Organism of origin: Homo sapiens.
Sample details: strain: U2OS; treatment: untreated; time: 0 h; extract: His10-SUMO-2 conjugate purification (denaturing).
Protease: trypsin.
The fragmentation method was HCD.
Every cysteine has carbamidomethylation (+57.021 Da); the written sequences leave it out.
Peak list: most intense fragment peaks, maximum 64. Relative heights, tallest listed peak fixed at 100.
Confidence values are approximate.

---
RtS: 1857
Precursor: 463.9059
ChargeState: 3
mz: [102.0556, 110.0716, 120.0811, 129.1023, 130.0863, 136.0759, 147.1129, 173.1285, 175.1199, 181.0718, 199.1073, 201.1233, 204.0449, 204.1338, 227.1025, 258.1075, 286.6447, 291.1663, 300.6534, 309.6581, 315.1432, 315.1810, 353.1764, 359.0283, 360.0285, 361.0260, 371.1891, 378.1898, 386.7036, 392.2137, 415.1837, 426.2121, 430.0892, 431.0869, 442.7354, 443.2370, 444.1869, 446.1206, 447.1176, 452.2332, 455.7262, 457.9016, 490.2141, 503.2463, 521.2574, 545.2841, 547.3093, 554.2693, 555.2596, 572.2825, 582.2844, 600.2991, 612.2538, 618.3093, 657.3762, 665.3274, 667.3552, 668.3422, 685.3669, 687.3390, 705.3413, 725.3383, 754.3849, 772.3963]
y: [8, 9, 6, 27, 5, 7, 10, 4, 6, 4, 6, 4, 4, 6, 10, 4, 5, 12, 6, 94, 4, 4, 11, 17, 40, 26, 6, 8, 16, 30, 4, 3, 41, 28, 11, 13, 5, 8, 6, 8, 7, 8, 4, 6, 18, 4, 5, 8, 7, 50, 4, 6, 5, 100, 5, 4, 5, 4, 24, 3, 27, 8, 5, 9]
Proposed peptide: KWQELSPETSGK 99%
Chemical formula: C61H96N16O21; From protein: E3 ubiquitin-protein ligase RNF216 (RNF216, Q9NWF9); Protein positions: 414-425; Order taken from the database: K1-W2
Fragment annotation: 102.0556 (imm(E)), 129.1023 (y1-18), 130.0863 (y1-17), 147.1129 (y1), 173.1285 (int(LS-28)), 199.1073 (int(PE-28)), 201.1233 (int(LS)), 204.1338 (y2), 227.1025 (int(PE)), 258.1075 (int(QE)), 286.6447 (b4(2+)), 291.1663 (y3), 300.6534 (y6-18(2+)), 309.6581 (y6(2+)), 315.1432 (int(WQ)), 315.1810 (b2), 353.1764 (y7(2+)), 378.1898 (b6-17(2+)), 386.7036 (b6(2+)), 392.2137 (y4), 415.1837 (int(SPET)), 426.2121 (b3-17), 443.2370 (b3), 444.1869 (int(WQE)), 457.9016 (precursor-18(3+)), 503.2463 (y5-18), 521.2574 (y5), 554.2693 (b4-18), 555.2596 (b4-17), 572.2825 (b4), 600.2991 (y6-18), 618.3093 (y6), 657.3762 (a5), 667.3552 (b5-18), 668.3422 (b5-17), 685.3669 (b5), 705.3413 (y7), 754.3849 (b6-18), 772.3963 (b6)